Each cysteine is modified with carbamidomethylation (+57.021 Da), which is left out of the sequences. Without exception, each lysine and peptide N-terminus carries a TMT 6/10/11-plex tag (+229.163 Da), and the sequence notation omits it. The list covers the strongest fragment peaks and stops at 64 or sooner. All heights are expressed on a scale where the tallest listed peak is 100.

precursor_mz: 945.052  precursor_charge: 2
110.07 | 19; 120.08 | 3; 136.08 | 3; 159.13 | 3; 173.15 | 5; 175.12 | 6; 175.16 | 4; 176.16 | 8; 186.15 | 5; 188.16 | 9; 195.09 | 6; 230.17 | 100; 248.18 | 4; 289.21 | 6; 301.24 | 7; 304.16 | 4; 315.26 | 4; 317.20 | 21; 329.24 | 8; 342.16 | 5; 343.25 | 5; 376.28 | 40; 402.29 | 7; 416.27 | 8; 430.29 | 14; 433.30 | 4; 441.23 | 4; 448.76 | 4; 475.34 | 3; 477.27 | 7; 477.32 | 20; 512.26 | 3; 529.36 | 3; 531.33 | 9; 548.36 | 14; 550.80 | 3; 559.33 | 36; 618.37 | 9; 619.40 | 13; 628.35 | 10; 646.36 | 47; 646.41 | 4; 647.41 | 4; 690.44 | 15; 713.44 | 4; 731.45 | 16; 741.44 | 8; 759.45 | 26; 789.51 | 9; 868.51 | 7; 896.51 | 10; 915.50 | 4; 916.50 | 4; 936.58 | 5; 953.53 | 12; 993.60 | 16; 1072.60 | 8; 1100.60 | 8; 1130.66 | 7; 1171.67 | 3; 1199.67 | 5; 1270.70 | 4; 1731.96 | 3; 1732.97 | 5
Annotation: 376.28 y1; 477.32 y2; 548.36 y3; 619.40 y4; 690.44 y5; 789.51 y6; 936.58 y7; 993.60 y8; 1130.66 y9; 317.20 b1; 430.29 b2; 559.33 b3; 646.36 b4; 759.45 b5; 896.51 b6; 953.53 b7; 477.27 b7^2+; 1100.60 b8; 550.80 b8^2+; 1199.67 b9; 1270.70 b10; 628.35 b4-H2O; 741.44 b5-H2O; 289.21 a1; 402.29 a2; 531.33 a3; 618.37 a4; 731.45 a5; 868.51 a6; 1072.60 a8; 1171.67 a9; 195.09 int. HG; 304.16 int. GFV; 342.16 int. HGF; 441.23 int. HGFV; 110.07 imm(H); 120.08 imm(F); 230.17 tag ion
Best candidate: SLESLHGFVAAATK - near certain
PTMs: only the fixed ones | Theoretical neutral mass: 1888.0824 Da | Backbone bonds with an ion: 13 of 13 | Organism: Mus musculus | Neutral mass: 1888.089 Da | Residues the ladder does not order: none

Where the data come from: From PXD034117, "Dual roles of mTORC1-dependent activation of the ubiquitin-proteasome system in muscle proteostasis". The sample was taken from Mus musculus. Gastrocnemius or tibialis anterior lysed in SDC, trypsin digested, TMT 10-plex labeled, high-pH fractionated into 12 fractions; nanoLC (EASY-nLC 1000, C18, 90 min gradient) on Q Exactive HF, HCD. Experimental condition: material: skeletal muscle. Digestion: trypsin. The data come from Q Exactive HF.